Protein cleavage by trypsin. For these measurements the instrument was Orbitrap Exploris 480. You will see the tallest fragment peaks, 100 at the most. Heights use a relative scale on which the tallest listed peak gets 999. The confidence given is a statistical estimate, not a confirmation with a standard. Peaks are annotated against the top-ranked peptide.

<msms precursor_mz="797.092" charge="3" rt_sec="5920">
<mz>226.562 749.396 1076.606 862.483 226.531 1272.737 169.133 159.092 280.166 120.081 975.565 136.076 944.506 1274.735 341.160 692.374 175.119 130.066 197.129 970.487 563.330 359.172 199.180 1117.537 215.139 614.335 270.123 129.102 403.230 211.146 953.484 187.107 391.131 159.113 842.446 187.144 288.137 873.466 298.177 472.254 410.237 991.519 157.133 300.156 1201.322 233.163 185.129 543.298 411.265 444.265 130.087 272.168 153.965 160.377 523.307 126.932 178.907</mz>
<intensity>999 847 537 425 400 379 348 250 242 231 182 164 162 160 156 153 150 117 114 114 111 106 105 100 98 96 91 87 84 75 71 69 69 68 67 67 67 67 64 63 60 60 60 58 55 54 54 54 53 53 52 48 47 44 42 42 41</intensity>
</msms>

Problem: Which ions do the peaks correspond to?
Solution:
y(1) +R	175.119
y(5)	563.330
y(6) +E	692.374
y(7) +G	749.396
y(8) +I	862.483
y(9) +L	975.565
y(10) +T	1076.606
y(12) +PV	1272.737
b(2) +WT	288.137
b(3) +A	359.172
b(4) +I	472.254
b(5) +A	543.298
b(6) +A	614.335
b(8) +LD	842.446
b(10) +AG	970.487
b(11) +M(+15.99)	1117.537
b(2)-H2O	270.123
b(3)-H2O	341.160
a(4)	444.265
internal AI-CO	157.133
internal PV-CO	169.133
internal AI	185.129
internal TL-CO	187.144
internal PV	197.129
internal TL	215.139
internal PVT-H2O	280.166
internal PVT	298.177
internal ALD	300.156
internal DAGM(+15.99)	391.131
imm(F)	120.081
imm(W)	159.092

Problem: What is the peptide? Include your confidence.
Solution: WTAIAALDAGM(+15.99)PVTLIGEAVFAR (very high, 99%)

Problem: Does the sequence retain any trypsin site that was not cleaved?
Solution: No missed cleavages.

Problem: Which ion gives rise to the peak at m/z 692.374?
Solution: You are looking at y(6) at m/z 692.374, which corresponds to the last 6 residues (EAVFAR), charge 1+.

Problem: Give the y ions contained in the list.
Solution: y1, y5, y6, y7, y8, y9, y10 and y12.